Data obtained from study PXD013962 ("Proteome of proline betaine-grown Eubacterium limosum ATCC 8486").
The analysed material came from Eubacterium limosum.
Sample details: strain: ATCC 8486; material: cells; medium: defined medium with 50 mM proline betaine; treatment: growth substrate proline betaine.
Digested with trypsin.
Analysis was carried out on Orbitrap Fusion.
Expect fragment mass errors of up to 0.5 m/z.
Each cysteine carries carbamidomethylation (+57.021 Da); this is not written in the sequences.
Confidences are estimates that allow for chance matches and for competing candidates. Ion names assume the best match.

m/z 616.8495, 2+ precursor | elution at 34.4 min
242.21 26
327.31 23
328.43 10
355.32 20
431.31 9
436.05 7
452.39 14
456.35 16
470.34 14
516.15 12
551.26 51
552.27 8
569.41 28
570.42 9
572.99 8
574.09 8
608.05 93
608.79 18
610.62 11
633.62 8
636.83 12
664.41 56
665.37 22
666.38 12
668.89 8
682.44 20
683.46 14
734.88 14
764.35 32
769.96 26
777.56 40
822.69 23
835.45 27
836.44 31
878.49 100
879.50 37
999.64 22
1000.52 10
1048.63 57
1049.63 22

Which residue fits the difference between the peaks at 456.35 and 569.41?
The separation is 113.06, consistent with leucine or isoleucine (L/I) at residue mass 113.08.

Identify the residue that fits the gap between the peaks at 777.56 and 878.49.
Delta = 100.93; match: threonine (T) (residue mass 101.05).

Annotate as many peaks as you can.
y5 (551.26), y6 +L (664.41), y7 +L (777.56), y8 +T (878.49), y10 +GL (1048.63), b3 +ALG (242.21), b4 +L (355.32), b5 +T (456.35), b6 +L (569.41), b7 +L (682.44), b10 +DMA (999.64), a4 (327.31), p-H2O^2+ (608.05), y5 13C (552.27), b6 13C (570.42), y6 13C (665.37), y8 13C (879.50), b10 13C (1000.52), y10 13C (1049.63)

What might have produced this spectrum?
* ALGLTLLDMASK: confident, 99%

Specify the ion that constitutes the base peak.
m/z 878.49: y8, the last 8 residues (TLLDMASK), charge 1+.

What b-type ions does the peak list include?
b3, b4, b5, b6, b7 and b10.